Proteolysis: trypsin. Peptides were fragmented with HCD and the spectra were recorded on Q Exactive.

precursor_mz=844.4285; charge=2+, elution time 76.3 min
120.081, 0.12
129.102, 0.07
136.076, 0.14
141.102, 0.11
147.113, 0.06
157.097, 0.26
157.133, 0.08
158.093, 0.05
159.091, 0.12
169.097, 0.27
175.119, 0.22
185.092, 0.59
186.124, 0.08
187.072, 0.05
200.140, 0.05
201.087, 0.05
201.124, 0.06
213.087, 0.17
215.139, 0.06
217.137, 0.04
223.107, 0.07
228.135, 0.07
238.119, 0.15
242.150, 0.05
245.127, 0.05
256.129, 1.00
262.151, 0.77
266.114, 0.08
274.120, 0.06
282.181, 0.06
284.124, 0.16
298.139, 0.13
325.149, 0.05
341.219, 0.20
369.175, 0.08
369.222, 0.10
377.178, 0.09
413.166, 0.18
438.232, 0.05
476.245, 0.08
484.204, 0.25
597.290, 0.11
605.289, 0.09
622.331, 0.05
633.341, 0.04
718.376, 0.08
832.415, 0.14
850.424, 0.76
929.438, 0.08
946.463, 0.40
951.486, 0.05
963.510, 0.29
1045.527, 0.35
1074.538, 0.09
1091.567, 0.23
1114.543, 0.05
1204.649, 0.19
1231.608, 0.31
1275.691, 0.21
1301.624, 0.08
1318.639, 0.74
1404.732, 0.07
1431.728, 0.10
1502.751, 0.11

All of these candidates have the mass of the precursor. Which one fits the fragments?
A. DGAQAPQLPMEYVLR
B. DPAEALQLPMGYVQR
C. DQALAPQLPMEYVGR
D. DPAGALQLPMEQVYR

B, i.e. DPAEALQLPMGYVQR. b and y ions that find a matching peak: 1 for A, 13 for B, 1 for C and 4 for D.

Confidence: near certain, 99%
Fragment annotation:
* 256.13 = a3
* 850.42 = y7
* 185.09 = a2
* 963.51 = y8
* 169.10 = int. PA
* 484.20 = b5
* 1091.57 = y9
* 175.12 = y1
* 1275.69 = y11
* 1204.65 = y10
* 413.17 = b4
* 213.09 = b2
* 284.12 = b3
* 136.08 = imm. Y
* 298.14 = int. PAE
* 597.29 = b6
* 141.10 = int. PA-CO
* 1074.54 = y9-NH3
* 266.11 = b3-H2O
* 369.18 = int. PAEA
* 228.14 = int. VQ
* 1404.73 = y12
* 242.15 = int. LQ
* 622.33 = y5
* 158.09 = y1-NH3
* 201.09 = int. AE
* 200.14 = int. VQ-CO
Looks chimeric with: SPAISWVNNLEVDSR, 2+, precursor 843.93. Ions: y2 262.15, y3 377.18, y4 476.25, y5 605.29, y6 718.38, y7 832.42, y8 946.46, y9 1045.53, y10 1231.61, y11 1318.64, y12 1431.73, y13 1502.75